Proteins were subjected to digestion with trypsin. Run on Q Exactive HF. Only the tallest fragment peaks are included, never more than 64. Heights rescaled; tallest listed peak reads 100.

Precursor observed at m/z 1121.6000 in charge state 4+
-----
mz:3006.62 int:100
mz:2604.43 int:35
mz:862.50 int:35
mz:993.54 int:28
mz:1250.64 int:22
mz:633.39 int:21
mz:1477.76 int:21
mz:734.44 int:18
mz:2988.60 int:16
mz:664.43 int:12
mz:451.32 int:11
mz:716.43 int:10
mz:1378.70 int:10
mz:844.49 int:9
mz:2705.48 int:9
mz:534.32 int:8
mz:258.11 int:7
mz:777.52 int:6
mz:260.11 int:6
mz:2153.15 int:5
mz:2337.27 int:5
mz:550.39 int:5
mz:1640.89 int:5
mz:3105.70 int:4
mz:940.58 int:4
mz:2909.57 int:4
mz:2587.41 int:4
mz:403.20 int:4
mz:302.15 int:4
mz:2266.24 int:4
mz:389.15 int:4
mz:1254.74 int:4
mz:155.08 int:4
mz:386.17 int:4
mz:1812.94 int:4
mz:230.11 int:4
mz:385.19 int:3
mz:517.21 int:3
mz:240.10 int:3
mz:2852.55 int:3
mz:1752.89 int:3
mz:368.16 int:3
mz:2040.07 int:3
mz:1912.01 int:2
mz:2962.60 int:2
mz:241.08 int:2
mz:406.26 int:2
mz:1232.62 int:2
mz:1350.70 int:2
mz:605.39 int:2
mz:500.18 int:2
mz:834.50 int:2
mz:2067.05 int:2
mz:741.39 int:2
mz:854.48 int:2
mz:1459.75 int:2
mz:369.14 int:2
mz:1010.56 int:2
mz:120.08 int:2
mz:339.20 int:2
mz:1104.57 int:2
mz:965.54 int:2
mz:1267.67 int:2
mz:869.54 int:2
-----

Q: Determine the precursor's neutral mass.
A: First m/z − 1.00728, then × 4: 4482.371 Da.

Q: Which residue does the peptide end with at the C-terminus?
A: K (lysine).

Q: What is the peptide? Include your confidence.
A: [TMTpro]-TQVTQMQEQVPGFTPGLAILQVGDRDDSNLYINVK[TMTpro] [0.99]

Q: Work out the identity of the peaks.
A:
120.08  imm F
155.08  internal PG
230.11  internal TQ
240.10  internal QE-H2O
258.11  internal QE
260.11  internal QM
302.15  internal PGF
339.20  internal PGLA
368.16  internal QEQ-H2O
386.17  internal QEQ
389.15  internal MQE
403.20  internal PGFT
406.26  b1
451.32  y1
517.21  internal QMQE
534.32  b2
550.39  y2
605.39  a3
633.39  b3
664.43  y3
716.43  b4-H2O
734.44  b4
777.52  y4
834.50  a5
844.49  b5-H2O
862.50  b5
940.58  y5
965.54  a6
993.54  b6
1104.57  b7-NH3
1232.62  b8-H2O
1250.64  b8
1254.74  y8
1350.70  a9
1378.70  b9
1459.75  b10-H2O
1477.76  b10
1640.89  y11
1812.94  y13
1912.01  y14
2040.07  y15
2153.15  y16
2266.24  y17
2337.27  y18
2587.41  y21-NH3
2604.43  y21
2705.48  y22
2852.55  y23
2909.57  y24
2988.60  y25-H2O
3006.62  y25
3105.70  y26